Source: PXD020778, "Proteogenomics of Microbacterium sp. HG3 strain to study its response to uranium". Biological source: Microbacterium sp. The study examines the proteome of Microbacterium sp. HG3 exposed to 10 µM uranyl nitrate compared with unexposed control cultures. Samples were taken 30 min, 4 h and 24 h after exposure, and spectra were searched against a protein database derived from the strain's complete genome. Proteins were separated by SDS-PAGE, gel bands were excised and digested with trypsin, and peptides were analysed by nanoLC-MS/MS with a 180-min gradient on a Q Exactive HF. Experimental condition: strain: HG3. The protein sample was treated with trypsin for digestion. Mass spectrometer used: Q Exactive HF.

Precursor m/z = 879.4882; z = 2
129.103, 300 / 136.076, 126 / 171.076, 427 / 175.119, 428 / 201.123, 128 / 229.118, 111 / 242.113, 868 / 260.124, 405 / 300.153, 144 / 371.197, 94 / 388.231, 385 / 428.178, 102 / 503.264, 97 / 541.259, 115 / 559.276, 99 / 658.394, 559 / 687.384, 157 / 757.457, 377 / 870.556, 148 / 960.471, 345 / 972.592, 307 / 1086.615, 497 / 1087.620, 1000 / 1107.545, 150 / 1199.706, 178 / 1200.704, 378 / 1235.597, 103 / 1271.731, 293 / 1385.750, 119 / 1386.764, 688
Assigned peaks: 175.119 [y1+ +R] | 658.394 [y6+] | 757.457 [y7+ +V] | 870.556 [y8+ +L] | 1086.615 [y10+ +DT] | 1199.706 [y11+ +I] | 1385.750 [y13+ +DA] | 260.124 [b3+ +STA] | 559.276 [b6+ +IDA] | 171.076 [b2-H2O+] | 242.113 [b3-H2O+] | 541.259 [b6-H2O+] | 201.123 [int. ID-CO] | 229.118 [int. ID] | 300.153 [int. AID]
Sequence: STAIDAIDTLVGAEILR (prob. 0.99)
Modifications: none | Chemical formula: C76H132N20O27 | Share of listed intensity explained: 50% | Backbone bonds with an ion: 8 of 16 | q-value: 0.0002